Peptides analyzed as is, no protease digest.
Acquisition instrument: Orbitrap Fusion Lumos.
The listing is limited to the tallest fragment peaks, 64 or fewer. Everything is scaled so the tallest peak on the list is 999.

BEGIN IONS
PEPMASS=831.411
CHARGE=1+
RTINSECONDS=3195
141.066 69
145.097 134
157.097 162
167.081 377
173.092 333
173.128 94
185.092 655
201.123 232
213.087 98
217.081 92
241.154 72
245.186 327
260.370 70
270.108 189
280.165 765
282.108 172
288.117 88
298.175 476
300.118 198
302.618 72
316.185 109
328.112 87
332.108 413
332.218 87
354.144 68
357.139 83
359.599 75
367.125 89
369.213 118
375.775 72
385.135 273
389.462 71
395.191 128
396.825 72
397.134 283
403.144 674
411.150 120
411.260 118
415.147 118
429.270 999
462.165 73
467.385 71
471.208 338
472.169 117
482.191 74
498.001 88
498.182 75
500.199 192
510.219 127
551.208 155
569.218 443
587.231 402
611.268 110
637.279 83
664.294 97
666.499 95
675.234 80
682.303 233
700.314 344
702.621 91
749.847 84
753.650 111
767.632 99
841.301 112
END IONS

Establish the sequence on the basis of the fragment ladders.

Given a precursor m/z of 831.411 and a charge of 1+, the neutral mass equals 830.404 Da.

y ions read from the C-terminal end; the starting point is water plus a proton (19.018):
y2 245.186: +226.168 = a mass that would fit L/I + L/I
y3 332.218: +87.032 = S
y4 429.270: +97.052 = P
What is left from the last y ion to MH+: 402.14 = an unread stretch

b ions: N-terminus first, starting mass one proton (1.007):
b2 173.092: +172.085 = a gap, perhaps A + T
b3 288.117: +115.025 = D
b4 403.144: +115.027 = D
b5 500.199: +97.055 = P
b6 587.231: +87.032 = S
b7 700.314: +113.083 = L/I
From the last b ion to the whole peptide (MH+ - H2O): 113.09 = L/I

Together the steps give [172.085 Da]DDPSLL, with each open stretch written as its mass. Any L could be I.

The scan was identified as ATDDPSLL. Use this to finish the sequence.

172.085 Da is AT, whose residues add up to 172.085.
The whole peptide comes to 830.402 Da, against 830.404 measured.

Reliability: 0.99
Explained peaks:
* 145.097 = a2
* 173.092 = b2
* 245.186 = y2
* 280.165 = int. PSL-18
* 282.108 = int. DPS-18
* 288.117 = b3
* 298.175 = int. PSL
* 300.118 = int. DPS
* 328.112 = int. DDP
* 332.108 = int. TDD
* 332.218 = y3
* 385.135 = b4-18
* 403.144 = b4
* 411.260 = y4-18
* 415.147 = int. DDPS
* 429.270 = y4
* 482.191 = b5-18
* 500.199 = b5
* 569.218 = b6-18
* 587.231 = b6
* 682.303 = b7-18
* 700.314 = b7